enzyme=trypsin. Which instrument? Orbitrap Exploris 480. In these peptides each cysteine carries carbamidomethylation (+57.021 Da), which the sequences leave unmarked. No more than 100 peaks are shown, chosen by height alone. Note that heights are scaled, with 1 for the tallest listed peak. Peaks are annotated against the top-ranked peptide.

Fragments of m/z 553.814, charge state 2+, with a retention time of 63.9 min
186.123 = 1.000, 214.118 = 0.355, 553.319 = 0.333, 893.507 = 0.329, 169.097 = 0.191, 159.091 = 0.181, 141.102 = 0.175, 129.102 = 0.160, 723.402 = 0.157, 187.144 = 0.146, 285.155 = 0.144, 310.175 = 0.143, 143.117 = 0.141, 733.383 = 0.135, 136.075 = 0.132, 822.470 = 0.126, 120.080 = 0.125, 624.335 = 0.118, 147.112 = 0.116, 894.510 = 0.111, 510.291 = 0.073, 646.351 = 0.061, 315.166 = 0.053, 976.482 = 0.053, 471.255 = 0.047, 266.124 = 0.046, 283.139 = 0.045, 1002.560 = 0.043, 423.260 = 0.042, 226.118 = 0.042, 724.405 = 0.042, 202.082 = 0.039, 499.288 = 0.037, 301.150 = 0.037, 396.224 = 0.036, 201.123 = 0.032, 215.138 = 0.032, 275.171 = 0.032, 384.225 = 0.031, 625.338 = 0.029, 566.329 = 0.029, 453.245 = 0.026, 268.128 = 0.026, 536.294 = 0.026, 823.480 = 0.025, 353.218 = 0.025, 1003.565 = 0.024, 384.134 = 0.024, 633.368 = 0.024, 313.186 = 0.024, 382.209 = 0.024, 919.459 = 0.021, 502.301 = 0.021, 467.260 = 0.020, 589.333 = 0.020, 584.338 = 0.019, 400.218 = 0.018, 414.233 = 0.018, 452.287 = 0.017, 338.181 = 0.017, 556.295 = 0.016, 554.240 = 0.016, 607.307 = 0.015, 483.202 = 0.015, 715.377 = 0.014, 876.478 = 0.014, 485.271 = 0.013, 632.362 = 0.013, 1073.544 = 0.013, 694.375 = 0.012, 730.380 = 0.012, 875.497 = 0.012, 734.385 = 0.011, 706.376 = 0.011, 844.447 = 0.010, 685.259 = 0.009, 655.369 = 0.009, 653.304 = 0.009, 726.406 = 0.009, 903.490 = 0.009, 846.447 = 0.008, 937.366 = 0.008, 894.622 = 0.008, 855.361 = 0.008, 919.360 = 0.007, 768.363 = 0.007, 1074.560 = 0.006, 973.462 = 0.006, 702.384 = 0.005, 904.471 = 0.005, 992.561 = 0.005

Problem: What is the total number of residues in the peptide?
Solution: The peptide is 10 residues long.

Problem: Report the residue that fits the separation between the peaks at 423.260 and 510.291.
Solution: The residue mass of serine (S) is 87.032, which matches the gap of 87.031.

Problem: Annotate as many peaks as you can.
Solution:
147.112,y1 +K
310.175,y2 +Y
423.260,y3 +L
510.291,y4 +S
624.335,y5 +N
723.402,y6 +V
822.470,y7 +V
893.507,y8 +A
214.118,b2 +NV
285.155,b3 +A
384.225,b4 +V
129.102,y1-H2O
607.307,y5-NH3
706.376,y6-NH3
875.497,y8-H2O
876.478,y8-NH3
268.128,b3-NH3
186.123,a2
201.123,int. SL
202.082,int. NS
283.139,int. VNS-H2O
301.150,int. VNS
313.186,int. VVN
315.166,int. NSL
400.218,int. VVNS
414.233,int. VNSL
136.075,Y immonium
625.338,y5 isotope
724.405,y6 isotope
823.480,y7 isotope
894.510,y8 isotope

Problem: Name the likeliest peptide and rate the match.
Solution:
1. NVAVVNSLYK [confident]
Probably co-isolated: MGWSGSGGLGAK, charge 2, m/z 554.26; its peaks: y3 275.171, y6 502.301, y7 589.333, y8 646.351, y9 733.383, y10 919.459, y11 976.482